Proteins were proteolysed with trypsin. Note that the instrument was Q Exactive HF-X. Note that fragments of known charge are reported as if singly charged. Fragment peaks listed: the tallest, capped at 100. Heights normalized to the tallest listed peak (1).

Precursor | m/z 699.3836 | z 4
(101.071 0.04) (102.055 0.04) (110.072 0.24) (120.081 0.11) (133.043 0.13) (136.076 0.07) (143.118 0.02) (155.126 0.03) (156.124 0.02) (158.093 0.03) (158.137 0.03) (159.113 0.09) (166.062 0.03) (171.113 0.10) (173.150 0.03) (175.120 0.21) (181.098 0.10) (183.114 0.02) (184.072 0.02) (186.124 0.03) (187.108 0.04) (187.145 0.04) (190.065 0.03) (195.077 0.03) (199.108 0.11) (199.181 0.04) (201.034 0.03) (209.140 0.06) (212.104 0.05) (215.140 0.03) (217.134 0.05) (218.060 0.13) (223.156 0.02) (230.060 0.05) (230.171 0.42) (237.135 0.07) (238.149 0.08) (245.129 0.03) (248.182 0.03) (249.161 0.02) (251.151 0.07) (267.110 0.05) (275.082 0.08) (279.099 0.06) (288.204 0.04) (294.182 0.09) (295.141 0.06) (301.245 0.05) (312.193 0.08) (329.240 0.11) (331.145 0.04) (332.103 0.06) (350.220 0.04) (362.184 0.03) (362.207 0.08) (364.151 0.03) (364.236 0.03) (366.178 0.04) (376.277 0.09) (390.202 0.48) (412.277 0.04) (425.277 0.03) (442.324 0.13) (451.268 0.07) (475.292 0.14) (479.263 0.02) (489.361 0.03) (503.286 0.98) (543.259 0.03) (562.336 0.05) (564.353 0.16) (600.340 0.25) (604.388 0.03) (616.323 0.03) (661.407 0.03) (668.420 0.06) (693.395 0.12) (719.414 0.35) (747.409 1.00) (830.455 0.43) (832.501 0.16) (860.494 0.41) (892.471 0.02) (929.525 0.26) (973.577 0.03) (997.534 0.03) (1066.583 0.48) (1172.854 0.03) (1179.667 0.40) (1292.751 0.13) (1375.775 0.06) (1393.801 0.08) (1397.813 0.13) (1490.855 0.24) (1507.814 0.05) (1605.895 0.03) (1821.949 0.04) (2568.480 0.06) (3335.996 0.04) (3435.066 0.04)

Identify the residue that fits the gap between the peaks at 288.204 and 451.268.
The distance between the peaks is 163.064, which fits the residue mass of tyrosine (Y), 163.063.

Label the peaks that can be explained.
y1	175.120
y2	288.204
y3	451.268
y4	564.353
y5	693.395
y6	830.455
y7	929.525
y8	1066.583
y9	1179.667
y10	1292.751
y11	1393.801
y12	1490.855
y15	1821.949
b1	390.202
b2	503.286
b3	600.340
b4	747.409
b5	860.494
b6	973.577
y1-NH3	158.093
a1	362.207
a2	475.292
a4	719.414
a5	832.501
internal-IG-CO	143.118
internal-IG	171.113
internal-PT-H2O	181.098
internal-TI-CO	187.145
internal-GC(+57.02)-CO	190.065
internal-PT	199.108
internal-HV-CO	209.140
internal-NP	212.104
internal-TI	215.140
internal-PF-CO	217.134
internal-GC(+57.02)	218.060
internal-LH-CO	223.156
internal-HV	237.135
internal-PF	245.129
internal-LH	251.151
internal-HE	267.110
internal-C(+57.02)N	275.082
internal-PTI-H2O	294.182
internal-PTI	312.193
internal-IGC(+57.02)	331.145
internal-GC(+57.02)N	332.103
internal-LHV	350.220
internal-ILH	364.236
internal-VHE	366.178
internal-PTIL	425.277
internal-VHEL	479.263
internal-HELY	543.259
internal-PTILH	562.336
internal-PTILHV	661.407
imm E	102.055
imm H	110.072
imm F	120.081
imm C(cam)	133.043
imm Y	136.076
intact tag	230.171

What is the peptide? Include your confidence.
* (+229.16)-C(+57.02)LPFIIGC(+57.02)NPTILHVHELYIR	very high

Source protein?
Branched-chain alpha-ketoacid dehydrogenase kinase (BCKDK, O14874), residues 111 to 131.